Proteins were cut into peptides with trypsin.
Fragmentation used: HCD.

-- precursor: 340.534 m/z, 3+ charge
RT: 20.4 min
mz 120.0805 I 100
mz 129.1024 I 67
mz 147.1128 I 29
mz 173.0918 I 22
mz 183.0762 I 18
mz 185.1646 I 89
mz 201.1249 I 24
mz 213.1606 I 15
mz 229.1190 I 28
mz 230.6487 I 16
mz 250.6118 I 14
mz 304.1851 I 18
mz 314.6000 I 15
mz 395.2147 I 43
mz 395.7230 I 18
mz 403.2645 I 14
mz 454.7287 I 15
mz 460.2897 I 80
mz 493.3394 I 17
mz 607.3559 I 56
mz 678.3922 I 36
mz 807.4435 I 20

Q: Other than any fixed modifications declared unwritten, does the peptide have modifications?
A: No, none to report.

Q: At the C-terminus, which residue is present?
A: Lysine, K.

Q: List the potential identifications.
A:
#1 LVEAFGGAKK, firm

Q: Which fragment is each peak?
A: imm(F) 120.0805, y1-H2O 129.1024, y1 147.1128, a2 185.1646, int(VE-CO) 201.1249, b2 213.1606, int(VE) 229.1190, y5(2+) 230.6487, y6(2+) 304.1851, y8-H2O(2+) 395.2147, y4 403.2645, y5 460.2897, y6 607.3559, y7 678.3922, y8 807.4435